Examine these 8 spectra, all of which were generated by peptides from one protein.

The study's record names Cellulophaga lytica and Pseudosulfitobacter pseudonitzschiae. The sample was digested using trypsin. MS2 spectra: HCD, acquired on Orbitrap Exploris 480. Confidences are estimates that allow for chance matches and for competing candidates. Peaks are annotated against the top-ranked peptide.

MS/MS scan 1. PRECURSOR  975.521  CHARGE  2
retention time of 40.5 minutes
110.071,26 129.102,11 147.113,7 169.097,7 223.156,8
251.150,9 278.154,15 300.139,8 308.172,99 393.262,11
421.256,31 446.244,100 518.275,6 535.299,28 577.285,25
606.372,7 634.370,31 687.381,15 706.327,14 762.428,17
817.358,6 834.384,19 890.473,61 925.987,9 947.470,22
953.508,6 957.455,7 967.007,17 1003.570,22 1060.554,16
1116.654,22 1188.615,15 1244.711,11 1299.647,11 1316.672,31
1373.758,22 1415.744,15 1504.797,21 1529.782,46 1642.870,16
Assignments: 147.11 y1 +K; 278.15 y2 +M; 446.24 y4 +PA; 577.29 y5 +M; 706.33 y6 +E; 834.38 y7 +Q; 947.47 y8 +L; 1060.55 y9 +L; 1188.62 y10 +Q; 1316.67 y11 +Q; 1415.74 y12 +V; 1529.78 y13 +N; 1642.87 y14 +I; 925.99 y16 2+ +AH; 308.17 b3 +VAH; 421.26 b4 +I; 535.30 b5 +N; 634.37 b6 +V; 762.43 b7 +Q; 1003.57 b9 +QL; 1116.65 b10 +L; 1244.71 b11 +Q; 1373.76 b12 +E; 687.38 b12 2+; 1504.80 b13 +M; 129.10 y1-H2O; 817.36 y7-NH3; 1299.65 y11-NH3; 518.28 b5-NH3; 393.26 a4; 606.37 a6; 967.01 p-NH3 2+; 169.10 PA internal; 223.16 HI-CO internal; 251.15 HI internal; 300.14 MPA internal; 110.07 immonium H
Candidates, best first:
1) VAHINVQQLLQEMPAMK	99%

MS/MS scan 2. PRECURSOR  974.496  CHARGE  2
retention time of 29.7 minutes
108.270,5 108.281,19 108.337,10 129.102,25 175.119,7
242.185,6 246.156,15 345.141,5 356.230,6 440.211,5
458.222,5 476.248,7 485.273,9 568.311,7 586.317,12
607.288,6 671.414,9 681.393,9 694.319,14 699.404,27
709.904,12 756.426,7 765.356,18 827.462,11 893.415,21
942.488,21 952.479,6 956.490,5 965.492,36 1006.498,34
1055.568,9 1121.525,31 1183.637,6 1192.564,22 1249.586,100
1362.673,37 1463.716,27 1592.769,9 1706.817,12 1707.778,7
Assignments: 175.12 y1 +R; 246.16 y2 +A; 476.25 y4 +TE; 607.29 y5 +M; 694.32 y6 +S; 765.36 y7 +A; 893.42 y8 +Q; 1006.50 y9 +I; 1121.53 y10 +D; 1192.56 y11 +A; 1249.59 y12 +G; 1362.67 y13 +L; 1463.72 y14 +T; 1592.77 y15 +E; 1706.82 y16 +N; 242.19 b2 +KL; 356.23 b3 +N; 485.27 b4 +E; 586.32 b5 +T; 699.40 b6 +L; 756.43 b7 +G; 827.46 b8 +A; 942.49 b9 +D; 1055.57 b10 +I; 1183.64 b11 +Q; 568.31 b5-H2O; 681.39 b6-H2O; 965.49 p-H2O 2+; 345.14 NET internal; 458.22 LNET internal
Candidates, best first:
1) KLNETLGADIQASMTEAR	99%

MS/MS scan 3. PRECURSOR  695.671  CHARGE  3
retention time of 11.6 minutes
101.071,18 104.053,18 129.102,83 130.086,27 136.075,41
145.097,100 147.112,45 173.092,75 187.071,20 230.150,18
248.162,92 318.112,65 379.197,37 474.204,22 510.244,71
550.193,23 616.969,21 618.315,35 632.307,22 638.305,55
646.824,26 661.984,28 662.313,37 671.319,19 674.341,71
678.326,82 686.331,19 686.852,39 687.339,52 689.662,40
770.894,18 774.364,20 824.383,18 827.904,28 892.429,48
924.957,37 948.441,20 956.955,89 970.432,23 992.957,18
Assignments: 147.11 y1 +K; 686.33 y5; 671.32 y10 2+; 770.89 y12 2+ +AK; 827.90 y13 2+ +N; 892.43 y14 2+ +E; 956.96 y15 2+ +E; 638.31 y15 3+; 661.98 y16 3+ +A; 173.09 b2 +TA; 824.38 b14 2+; 129.10 y1-H2O; 130.09 y1-NH3; 662.31 y10-H2O 2+; 924.96 y15-CH4SO 2+; 948.44 y15-NH3 2+; 145.10 a2; 689.66 p-H2O 3+; 101.07 immonium Q; 104.05 immonium M; 136.08 immonium Y
Candidates, best first:
1) TAEENAKREQEIM(ox)TYQK	99%

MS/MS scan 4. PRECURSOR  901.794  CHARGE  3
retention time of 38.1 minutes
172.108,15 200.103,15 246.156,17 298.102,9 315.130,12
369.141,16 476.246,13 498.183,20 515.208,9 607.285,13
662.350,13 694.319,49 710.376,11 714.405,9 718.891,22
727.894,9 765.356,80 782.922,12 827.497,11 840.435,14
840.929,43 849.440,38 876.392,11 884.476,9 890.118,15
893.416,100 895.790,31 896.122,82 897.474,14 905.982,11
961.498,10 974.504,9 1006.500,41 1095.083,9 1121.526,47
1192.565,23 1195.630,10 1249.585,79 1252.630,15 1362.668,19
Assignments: 246.16 y2 +AR; 476.25 y4 +TE; 607.29 y5 +M; 694.32 y6 +S; 765.36 y7 +A; 893.42 y8 +Q; 1006.50 y9 +I; 1121.53 y10 +D; 1192.57 y11 +A; 1249.59 y12 +G; 1362.67 y13 +L; 1095.08 y20 2+; 1252.63 y23 2+ +DAE; 200.10 b2 +QA; 315.13 b3 +D; 515.21 b5 +AE; 884.48 b8 +LKK; 727.89 b13 2+; 849.44 b16 2+ +GAD; 905.98 b17 2+ +I; 876.39 y8-NH3; 298.10 b3-NH3; 369.14 b4-NH3; 498.18 b5-NH3; 662.35 b12-H2O 2+; 718.89 b13-H2O 2+; 782.92 b15-H2O 2+; 840.44 b16-H2O 2+; 840.93 b16-NH3 2+; 897.47 b17-NH3 2+; 961.50 b18-NH3 2+; 172.11 a2; 895.79 p-H2O 3+; 896.12 p-NH3 3+
Candidates, best first:
1) QADAELKKLNETLGADIQASMTEAR	99%

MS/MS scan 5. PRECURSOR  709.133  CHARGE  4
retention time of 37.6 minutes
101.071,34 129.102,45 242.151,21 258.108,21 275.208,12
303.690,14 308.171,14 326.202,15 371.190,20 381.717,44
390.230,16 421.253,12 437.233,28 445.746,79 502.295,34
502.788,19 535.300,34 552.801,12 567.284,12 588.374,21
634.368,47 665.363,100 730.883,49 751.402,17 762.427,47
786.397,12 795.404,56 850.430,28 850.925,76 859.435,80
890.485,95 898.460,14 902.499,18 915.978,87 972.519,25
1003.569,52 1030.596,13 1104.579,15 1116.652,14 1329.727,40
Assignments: 275.21 y2 +KK; 588.37 y5 +AEL; 902.50 y8 +QAD; 1030.60 y9 +K; 1329.73 y12 +PAM; 665.36 y12 2+; 730.88 y13 2+ +M; 795.40 y14 2+ +E; 859.44 y15 2+ +Q; 915.98 y16 2+ +L; 972.52 y17 2+ +L; 308.17 b3 +VAH; 421.25 b4 +I; 535.30 b5 +N; 634.37 b6 +V; 762.43 b7 +Q; 381.72 b7 2+; 890.49 b8 +Q; 445.75 b8 2+; 1003.57 b9 +L; 1116.65 b10 +L; 129.10 y1-H2O; 786.40 y14-H2O 2+; 850.43 y15-H2O 2+; 850.93 y15-NH3 2+; 437.23 b8-NH3 2+; 242.15 QL internal; 258.11 QE internal; 371.19 LQE internal; 101.07 immonium Q
Candidates, best first:
1) VAHINVQQLLQEMPAMKQADAELKK	99%

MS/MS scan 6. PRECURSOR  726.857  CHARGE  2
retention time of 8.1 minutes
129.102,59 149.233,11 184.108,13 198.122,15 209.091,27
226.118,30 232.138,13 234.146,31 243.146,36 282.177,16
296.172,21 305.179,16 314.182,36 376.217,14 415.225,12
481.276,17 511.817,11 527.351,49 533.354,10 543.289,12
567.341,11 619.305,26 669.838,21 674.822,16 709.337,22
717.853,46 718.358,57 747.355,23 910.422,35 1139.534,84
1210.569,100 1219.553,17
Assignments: 234.15 y2 +SK; 305.18 y3 +A; 376.22 y4 +A; 619.31 y6 +NE; 747.36 y7 +Q; 910.42 y8 +Y; 1139.53 y10 +TQ; 1210.57 y11 +A; 669.84 y12 2+ +K; 243.15 b2 +NK; 314.18 b3 +A; 415.23 b4 +T; 543.29 b5 +Q; 1219.55 b11; 129.10 y1-H2O; 226.12 b2-NH3; 296.17 b3-H2O; 717.85 p-H2O 2+; 718.36 p-NH3 2+
Candidates, best first:
1) NKATQYQNEAASK	99%

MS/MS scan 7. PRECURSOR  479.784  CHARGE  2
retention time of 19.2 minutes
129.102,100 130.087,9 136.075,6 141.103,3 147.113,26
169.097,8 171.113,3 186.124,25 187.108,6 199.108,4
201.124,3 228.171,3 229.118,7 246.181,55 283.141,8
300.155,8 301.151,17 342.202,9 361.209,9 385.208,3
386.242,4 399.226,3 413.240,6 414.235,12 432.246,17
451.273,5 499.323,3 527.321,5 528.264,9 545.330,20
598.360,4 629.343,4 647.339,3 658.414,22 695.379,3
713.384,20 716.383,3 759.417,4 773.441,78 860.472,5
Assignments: 147.11 y1 +K; 246.18 y2 +V; 361.21 y3 +D; 432.25 y4 +A; 545.33 y5 +L; 658.41 y6 +L; 773.44 y7 +D; 451.27 y8 2+ +K; 186.12 b2 +GK; 301.15 b3 +D; 414.24 b4 +L; 527.32 b5 +L; 598.36 b6 +A; 713.38 b7 +D; 129.10 y1-H2O; 130.09 y1-NH3; 228.17 y2-H2O; 169.10 b2-NH3; 283.14 b3-H2O; 199.11 b4-NH3 2+; 695.38 b7-H2O; 386.24 a4; 499.32 a5; 201.12 DL-CO internal; 229.12 DL internal; 300.16 LAD internal; 342.20 DLL internal; 399.23 LADV internal; 413.24 DLLA internal
Candidates, best first:
1) GKDLLADVK	99%

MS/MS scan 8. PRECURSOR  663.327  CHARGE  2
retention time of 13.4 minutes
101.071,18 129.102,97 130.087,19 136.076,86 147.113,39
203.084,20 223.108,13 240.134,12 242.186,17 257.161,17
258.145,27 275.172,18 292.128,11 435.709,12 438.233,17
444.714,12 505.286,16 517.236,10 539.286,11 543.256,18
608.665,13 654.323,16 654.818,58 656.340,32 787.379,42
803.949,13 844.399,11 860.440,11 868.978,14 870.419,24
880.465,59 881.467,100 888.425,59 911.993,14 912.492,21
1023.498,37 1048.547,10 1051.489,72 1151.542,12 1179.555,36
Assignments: 147.11 y1 +K; 275.17 y2 +Q; 438.23 y3 +Y; 539.29 y4 +T; 543.26 b4; 656.34 b5 +I; 787.38 b6 +M; 888.43 b7 +T; 444.71 b7 2+; 1051.49 b8 +Y; 1179.56 b9 +Q; 129.10 y1-H2O; 130.09 y1-NH3; 257.16 y2-H2O; 258.15 y2-NH3; 1023.50 y8-NH3; 1151.54 y9-H2O; 870.42 b7-H2O; 435.71 b7-H2O 2+; 517.24 b8-H2O 2+; 654.32 p-H2O 2+; 654.82 p-NH3 2+; 292.13 YQ internal; 101.07 immonium Q; 136.08 immonium Y
Candidates, best first:
1) REQEIMTYQK	90%

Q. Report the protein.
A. Outer membrane chaperone Skp (OmpH) (Celly_1948, F0RD69, Cellulophaga lytica).

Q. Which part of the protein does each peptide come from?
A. VAHINVQQLLQEMPAMK (27-43), VAHINVQQLLQEMPAMKQADAELKK (27-51), QADAELKKLNETLGADIQASMTEAR (44-68), KLNETLGADIQASMTEAR (51-68), NKATQYQNEAASK (69-81), TAEENAKREQEIMTYQK (82-98), REQEIMTYQK (89-98), GKDLLADVK (156-164).

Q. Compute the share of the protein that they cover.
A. 81 of 169 residues (48%).